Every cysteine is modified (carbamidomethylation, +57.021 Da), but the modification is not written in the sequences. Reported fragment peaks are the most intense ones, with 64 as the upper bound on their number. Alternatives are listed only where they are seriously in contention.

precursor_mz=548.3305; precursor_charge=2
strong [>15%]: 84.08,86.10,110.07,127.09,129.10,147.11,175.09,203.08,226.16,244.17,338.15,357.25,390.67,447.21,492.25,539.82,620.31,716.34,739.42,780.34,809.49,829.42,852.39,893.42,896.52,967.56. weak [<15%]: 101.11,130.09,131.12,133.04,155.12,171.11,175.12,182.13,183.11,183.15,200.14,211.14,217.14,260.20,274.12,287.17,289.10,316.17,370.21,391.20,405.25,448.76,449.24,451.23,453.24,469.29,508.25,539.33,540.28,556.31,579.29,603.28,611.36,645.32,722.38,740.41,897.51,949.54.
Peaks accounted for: y1 147.11, y2 260.20, y3 357.25, y7 809.49, y7 2+ 405.25, y8 896.52, y8 2+ 448.76, y9 967.56, b2 200.14, b3 287.17, b6 611.36, b7 739.42, b7 2+ 370.21, y1-H2O 129.10, y1-NH3 130.09, b2-H2O 182.13, b2-NH3 183.11, b7-NH3 722.38, a1 101.11, precursor-H2O 2+ 539.33, PNLQ internal 453.24, Imm-K-NH3 84.08, Imm-L/I 86.10
Leading candidate: KASPNLQPLK
Reliability: firm, 99%
PTMs: none
Elemental formula: C49H86N14O14
Error: +1.5 ppm
Share of listed intensity explained: 35%
Bonds covered: 7 of 9
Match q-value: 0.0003
Observed mass: 1094.646 Da
Likely interfering peptide: AMICQTM[+15.9949]PK (2+, m/z 548.25): b2 203.08, y2 244.17, b3 316.17, y4 492.25, y5 620.31, y6 780.34, y7 893.42

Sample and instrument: Sample from Psylliodes chrysocephalus. The sample: material: whole body, adult females (pool of 4). Enzyme: trypsin. Instrument: Q Exactive, HCD.